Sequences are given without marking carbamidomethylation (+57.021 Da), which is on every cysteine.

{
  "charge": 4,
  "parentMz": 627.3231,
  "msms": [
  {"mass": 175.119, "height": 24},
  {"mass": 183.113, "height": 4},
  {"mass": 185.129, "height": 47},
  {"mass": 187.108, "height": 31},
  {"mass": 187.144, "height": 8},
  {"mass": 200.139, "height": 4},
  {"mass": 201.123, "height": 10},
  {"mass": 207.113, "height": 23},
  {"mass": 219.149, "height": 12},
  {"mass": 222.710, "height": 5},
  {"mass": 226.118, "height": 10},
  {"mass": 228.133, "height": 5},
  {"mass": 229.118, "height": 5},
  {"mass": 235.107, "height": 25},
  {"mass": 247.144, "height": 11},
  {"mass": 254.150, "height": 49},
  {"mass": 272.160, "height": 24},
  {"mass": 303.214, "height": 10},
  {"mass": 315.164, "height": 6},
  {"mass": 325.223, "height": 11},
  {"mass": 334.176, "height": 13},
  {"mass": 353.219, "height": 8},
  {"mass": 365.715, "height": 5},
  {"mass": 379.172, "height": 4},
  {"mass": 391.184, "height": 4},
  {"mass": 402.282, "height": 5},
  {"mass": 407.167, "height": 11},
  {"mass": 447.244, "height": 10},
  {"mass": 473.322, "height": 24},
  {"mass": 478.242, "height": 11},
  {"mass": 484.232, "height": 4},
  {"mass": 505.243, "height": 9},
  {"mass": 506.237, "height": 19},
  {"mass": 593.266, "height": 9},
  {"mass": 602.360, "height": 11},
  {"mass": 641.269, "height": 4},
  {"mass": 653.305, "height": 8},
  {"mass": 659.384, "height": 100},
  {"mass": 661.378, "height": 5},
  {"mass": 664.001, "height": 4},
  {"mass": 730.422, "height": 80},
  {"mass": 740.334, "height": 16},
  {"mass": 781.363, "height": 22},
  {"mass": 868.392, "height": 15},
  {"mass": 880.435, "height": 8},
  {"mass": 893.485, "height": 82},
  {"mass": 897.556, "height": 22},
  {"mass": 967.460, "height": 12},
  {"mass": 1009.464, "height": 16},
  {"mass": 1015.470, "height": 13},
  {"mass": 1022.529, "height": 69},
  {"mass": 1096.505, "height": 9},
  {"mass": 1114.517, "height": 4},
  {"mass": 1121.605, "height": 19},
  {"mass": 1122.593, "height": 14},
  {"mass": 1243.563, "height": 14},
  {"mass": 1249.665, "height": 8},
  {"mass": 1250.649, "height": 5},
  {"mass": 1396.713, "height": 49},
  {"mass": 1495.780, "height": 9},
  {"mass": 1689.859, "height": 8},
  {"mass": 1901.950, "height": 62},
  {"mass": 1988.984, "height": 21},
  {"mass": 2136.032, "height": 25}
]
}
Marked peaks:
y1: 175.119
LS-H2O internal: 183.113
b2: 185.129
SV internal: 187.108
QV-CO internal: 200.139
LS internal: 201.123
FS-CO internal: 207.113
VF-CO internal: 219.149
QV internal: 228.133
VE internal: 229.118
FS internal: 235.107
VF internal: 247.144
b3-H2O: 254.150
b3: 272.160
y2: 303.214
SVF internal: 334.176
b4-H2O: 353.219
y7(2+): 365.715
y3: 402.282
PDGH internal: 407.167
y8(2+): 447.244
y4: 473.322
PDGHV internal: 506.237
y5: 602.360
PDGHVF internal: 653.305
y6: 659.384
y7: 730.422
y8: 893.485
y9: 1022.529
y10: 1121.605
y11: 1249.665
y12: 1396.713
y13: 1495.780
y15: 1689.859
y17: 1901.950
y18: 1988.984
y19: 2136.032
Match: ALSVFSPDGHVFQVEYAGEAVKR
Est. probability: 99%
Modified residues: none
Chemical formula: C114H172N30O34
Monoisotopic mass: 2505.2652 Da
Precursor mass error: -0.8 ppm
Matched intensity: 78%
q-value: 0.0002
Protein: Proteasome subunit alpha type (BJF96_g3158, A0A2J8D421)
Residues: 8-30
Observed mass: 2505.263 Da
Order not fixed by the main ion series: A1-L2, P7-D8, G9-H10

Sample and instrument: The sample comes from Verticillium dahliae JR2. Conditions of this sample: strain: JR2; material: mycelium; medium: potato dextrose medium; time: 72 h growth; extract: GFP-Trap affinity pull-down. Proteins were subjected to digestion with trypsin. Mass spectrometer used: Q Exactive HF. Fragment m/z values are singly charged equivalents where a charge could be assigned, and as recorded otherwise.